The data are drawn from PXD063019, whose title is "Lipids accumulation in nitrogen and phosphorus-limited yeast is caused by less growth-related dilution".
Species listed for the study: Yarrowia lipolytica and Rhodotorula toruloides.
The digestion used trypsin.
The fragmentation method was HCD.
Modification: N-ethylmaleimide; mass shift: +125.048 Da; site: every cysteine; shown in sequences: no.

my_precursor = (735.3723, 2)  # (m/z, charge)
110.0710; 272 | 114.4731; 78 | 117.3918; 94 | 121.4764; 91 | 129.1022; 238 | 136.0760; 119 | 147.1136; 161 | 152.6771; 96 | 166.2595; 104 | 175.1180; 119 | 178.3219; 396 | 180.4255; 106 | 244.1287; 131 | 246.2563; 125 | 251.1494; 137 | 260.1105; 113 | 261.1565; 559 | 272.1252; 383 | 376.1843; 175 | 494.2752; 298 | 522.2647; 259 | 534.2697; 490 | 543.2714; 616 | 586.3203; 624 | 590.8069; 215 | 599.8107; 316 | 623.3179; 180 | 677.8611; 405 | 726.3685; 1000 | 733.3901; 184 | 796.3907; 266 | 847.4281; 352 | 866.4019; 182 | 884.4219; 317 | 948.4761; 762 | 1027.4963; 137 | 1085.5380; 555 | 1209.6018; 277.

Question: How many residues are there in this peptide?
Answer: It has 14 residues.

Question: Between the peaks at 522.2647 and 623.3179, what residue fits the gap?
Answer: Here the gap is 101.0532, a match for threonine (T) with its residue mass of 101.0477.

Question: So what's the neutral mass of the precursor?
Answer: 1468.730 Da, from (m/z − 1.00728) × 2.

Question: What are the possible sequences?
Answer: {"N(+0.98)GVLHTNFPLDGGK": 0.99}

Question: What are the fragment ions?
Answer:
* 726.3685 = p-H2O++
* 948.4761 = y9
* 586.3203 = y6
* 543.2714 = y10++
* 261.1565 = y3
* 1085.5380 = y10
* 534.2697 = y10-H2O++
* 677.8611 = y13++
* 272.1252 = b3
* 847.4281 = y8
* 884.4219 = b8
* 599.8107 = y11++
* 494.2752 = a5
* 1209.6018 = b11
* 110.0710 = imm H
* 522.2647 = b5
* 129.1022 = y1-H2O
* 590.8069 = y11-H2O++
* 733.3901 = y7
* 866.4019 = b8-H2O
* 623.3179 = b6
* 376.1843 = y4
* 147.1136 = y1
* 251.1494 = int. LH
* 244.1287 = a3